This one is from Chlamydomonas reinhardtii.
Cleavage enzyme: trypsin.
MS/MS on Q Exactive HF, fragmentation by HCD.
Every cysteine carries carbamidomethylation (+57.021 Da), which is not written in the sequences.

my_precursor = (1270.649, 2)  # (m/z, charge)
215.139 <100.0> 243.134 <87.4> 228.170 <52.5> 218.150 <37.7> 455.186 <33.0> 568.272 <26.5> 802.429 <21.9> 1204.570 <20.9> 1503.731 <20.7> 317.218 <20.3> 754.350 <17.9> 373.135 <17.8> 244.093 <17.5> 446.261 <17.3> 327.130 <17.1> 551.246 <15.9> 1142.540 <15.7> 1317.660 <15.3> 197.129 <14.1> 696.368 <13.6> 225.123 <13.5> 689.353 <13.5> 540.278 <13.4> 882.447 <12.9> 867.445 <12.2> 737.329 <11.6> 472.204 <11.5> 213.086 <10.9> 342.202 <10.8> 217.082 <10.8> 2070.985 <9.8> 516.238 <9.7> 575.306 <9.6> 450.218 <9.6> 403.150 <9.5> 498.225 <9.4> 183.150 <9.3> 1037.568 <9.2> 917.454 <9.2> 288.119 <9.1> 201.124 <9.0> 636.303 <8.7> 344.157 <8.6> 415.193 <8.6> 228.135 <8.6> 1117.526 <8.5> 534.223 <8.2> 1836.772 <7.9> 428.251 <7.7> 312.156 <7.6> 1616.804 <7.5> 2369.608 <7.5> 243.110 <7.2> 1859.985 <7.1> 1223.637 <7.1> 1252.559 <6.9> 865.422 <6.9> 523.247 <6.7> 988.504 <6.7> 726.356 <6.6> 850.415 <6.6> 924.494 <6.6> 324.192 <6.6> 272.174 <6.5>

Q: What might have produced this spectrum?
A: EIVKPDNQLWLSEADLNEEVAK
ID confidence: 99%

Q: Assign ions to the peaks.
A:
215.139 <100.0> [a_2] 243.134 <87.4> [b_2] 228.170 <52.5> [internal-VK] 218.150 <37.7> [y_2] 455.186 <33.0> [internal-PDNQ] 568.272 <26.5> [internal-PDNQL] 802.429 <21.9> [y_7] 1204.570 <20.9> [y_11] 1503.731 <20.7> [y_13] 317.218 <20.3> [y_3] 754.350 <17.9> [internal-PDNQLW] 373.135 <17.8> [internal-NEE] 244.093 <17.5> [internal-NE] 446.261 <17.3> [y_4] 327.130 <17.1> [internal-PDN] 551.246 <15.9> [n/a] 1142.540 <15.7> [n/a] 1317.660 <15.3> [y_12] 197.129 <14.1> [n/a] 696.368 <13.6> [n/a] 225.123 <13.5> [b_2-H2O] 689.353 <13.5> [y_6] 540.278 <13.4> [n/a] 882.447 <12.9> [n/a] 867.445 <12.2> [n/a] 737.329 <11.6> [n/a] 472.204 <11.5> [internal-DLNE] 213.086 <10.9> [internal-PD] 342.202 <10.8> [b_3] 217.082 <10.8> [internal-SE] 2070.985 <9.8> [y_18] 516.238 <9.7> [n/a] 575.306 <9.6> [y_5] 450.218 <9.6> [n/a] 403.150 <9.5> [n/a] 498.225 <9.4> [n/a] 183.150 <9.3> [n/a] 1037.568 <9.2> [b_9] 917.454 <9.2> [y_8] 288.119 <9.1> [internal-SEA] 201.124 <9.0> [y_2-NH3] 636.303 <8.7> [n/a] 344.157 <8.6> [n/a] 415.193 <8.6> [n/a] 228.135 <8.6> [internal-LN] 1117.526 <8.5> [y_10] 534.223 <8.2> [n/a] 1836.772 <7.9> [n/a] 428.251 <7.7> [y_4-H2O] 312.156 <7.6> [n/a] 1616.804 <7.5> [y_14] 2369.608 <7.5> [n/a] 243.110 <7.2> [internal-NQ] 1859.985 <7.1> [n/a] 1223.637 <7.1> [b_10] 1252.559 <6.9> [n/a] 865.422 <6.9> [n/a] 523.247 <6.7> [n/a] 988.504 <6.7> [y_9] 726.356 <6.6> [n/a] 850.415 <6.6> [n/a] 924.494 <6.6> [b_8] 324.192 <6.6> [b_3-H2O] 272.174 <6.5> [n/a]

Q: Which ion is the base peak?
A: The identity of the m/z 215.139 peak is a_2: the first 2 residues (EI), charge 1+, minus CO.

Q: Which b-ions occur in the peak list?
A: b2, b3, b8, b9 and b10.

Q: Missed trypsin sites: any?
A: It has none.